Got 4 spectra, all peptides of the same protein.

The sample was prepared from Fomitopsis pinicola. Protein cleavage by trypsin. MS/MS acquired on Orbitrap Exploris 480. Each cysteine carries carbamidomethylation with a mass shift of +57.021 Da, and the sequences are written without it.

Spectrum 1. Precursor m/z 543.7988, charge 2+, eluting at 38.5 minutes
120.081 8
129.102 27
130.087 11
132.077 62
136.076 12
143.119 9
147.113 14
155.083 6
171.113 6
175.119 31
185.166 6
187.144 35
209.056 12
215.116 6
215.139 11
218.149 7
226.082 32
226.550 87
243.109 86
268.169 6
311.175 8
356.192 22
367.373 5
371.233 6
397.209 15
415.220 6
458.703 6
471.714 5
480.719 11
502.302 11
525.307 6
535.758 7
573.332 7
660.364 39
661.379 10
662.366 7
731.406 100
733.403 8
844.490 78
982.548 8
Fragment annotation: 175.119 = y1, 215.116 = a2, 226.082 = b2-NH3, 243.109 = b2, 356.192 = b3, 502.302 = y4, 573.332 = y5, 660.364 = y6, 731.406 = y7, 844.490 = y8
Match: NQIASALVDR
Est. probability: 99%

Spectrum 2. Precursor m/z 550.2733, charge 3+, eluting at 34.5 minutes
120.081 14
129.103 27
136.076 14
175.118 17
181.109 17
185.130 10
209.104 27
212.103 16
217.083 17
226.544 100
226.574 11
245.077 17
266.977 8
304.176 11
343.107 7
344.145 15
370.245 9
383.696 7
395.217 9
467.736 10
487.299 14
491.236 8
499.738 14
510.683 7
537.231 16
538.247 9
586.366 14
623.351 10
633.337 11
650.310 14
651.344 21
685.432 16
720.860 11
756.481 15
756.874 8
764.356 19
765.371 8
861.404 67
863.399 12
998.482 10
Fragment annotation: 175.118 = y1, 181.109 = a2, 209.104 = b2, 304.176 = b3-H2O, 499.738 = y8²⁺, 537.231 = y4, 623.351 = a6, 633.337 = b6-H2O, 650.310 = y5, 651.344 = b6, 720.860 = y12²⁺, 764.356 = y6, 861.404 = y7, 998.482 = y8
Match: HALESLHPNIACMR
Est. probability: 99%

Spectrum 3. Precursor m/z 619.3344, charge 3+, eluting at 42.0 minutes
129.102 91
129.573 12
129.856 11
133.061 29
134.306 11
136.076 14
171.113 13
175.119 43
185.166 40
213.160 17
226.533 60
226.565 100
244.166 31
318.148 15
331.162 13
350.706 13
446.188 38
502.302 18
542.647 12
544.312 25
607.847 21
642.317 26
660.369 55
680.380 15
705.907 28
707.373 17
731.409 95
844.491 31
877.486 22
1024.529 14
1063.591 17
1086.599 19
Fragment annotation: 175.119 = y1, 185.166 = internal-LV-CO, 213.160 = internal-LV, 331.162 = b3, 446.188 = b4, 502.302 = y4, 607.847 = y11²⁺, 642.317 = b6, 660.369 = y6, 705.907 = y13²⁺, 731.409 = y7, 844.491 = y8, 1086.599 = y10
Match: KSDDPVKNQIASALVDR
Est. probability: 99%

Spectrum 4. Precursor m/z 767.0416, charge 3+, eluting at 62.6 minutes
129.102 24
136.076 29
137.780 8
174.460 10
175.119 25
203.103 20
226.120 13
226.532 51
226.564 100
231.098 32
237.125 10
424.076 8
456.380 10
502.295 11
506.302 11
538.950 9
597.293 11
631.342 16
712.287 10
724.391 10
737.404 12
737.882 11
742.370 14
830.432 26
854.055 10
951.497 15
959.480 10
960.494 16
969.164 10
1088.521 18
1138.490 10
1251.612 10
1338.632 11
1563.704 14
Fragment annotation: 136.076 = imm(Y), 175.119 = y1, 203.103 = a2, 231.098 = b2, 502.295 = y4, 597.293 = b10-H2O²⁺, 631.342 = y5, 742.370 = y6-NH3, 830.432 = y7, 959.480 = y8, 1088.521 = y9, 1338.632 = y11
Match: TETYKLPQSYEEAQEIVDR
Est. probability: 99%

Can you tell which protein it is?
Phospholipase (FOMPIDRAFT_1039435, S8ER13, Fomitopsis schrenkii).

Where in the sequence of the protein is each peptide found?
HALESLHPNIACMR (154-167), KSDDPVKNQIASALVDR (410-426), NQIASALVDR (417-426), TETYKLPQSYEEAQEIVDR (587-605).

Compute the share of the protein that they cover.
6% coverage, from 50 of 868 residues.